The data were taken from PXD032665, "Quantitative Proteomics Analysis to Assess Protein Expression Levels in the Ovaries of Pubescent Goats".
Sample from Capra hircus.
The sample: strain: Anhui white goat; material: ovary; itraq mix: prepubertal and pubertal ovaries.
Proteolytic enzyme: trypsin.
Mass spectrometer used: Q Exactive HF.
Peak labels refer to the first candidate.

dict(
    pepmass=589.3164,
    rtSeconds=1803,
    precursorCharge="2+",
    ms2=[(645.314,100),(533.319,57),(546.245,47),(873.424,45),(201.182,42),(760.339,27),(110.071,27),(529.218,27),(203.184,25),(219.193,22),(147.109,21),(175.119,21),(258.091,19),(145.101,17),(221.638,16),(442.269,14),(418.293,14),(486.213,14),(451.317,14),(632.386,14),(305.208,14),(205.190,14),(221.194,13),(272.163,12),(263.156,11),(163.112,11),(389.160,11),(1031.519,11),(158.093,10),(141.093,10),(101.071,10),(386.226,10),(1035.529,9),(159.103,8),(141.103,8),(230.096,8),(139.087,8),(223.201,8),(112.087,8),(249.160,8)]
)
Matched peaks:
175.119: y1
546.245: y5
645.314: y6
760.339: y7
418.293: b1
533.319: b2
632.386: b3
158.093: y1-NH3
529.218: y5-NH3
230.096: int. PC(cam)-CO
258.091: int. PC(cam)
112.087: imm(R-NH3)
Peptide matches: {"(itraq8)-LDVPC(cam)GGR": "95%"}
PTMs: an iTRAQ 8-plex tag on the N-terminus and carbamidomethylation on C5
Calculated mass: 1176.6228 Da
Bonds covered: 4 of 7
Measured neutral mass: 1176.618 Da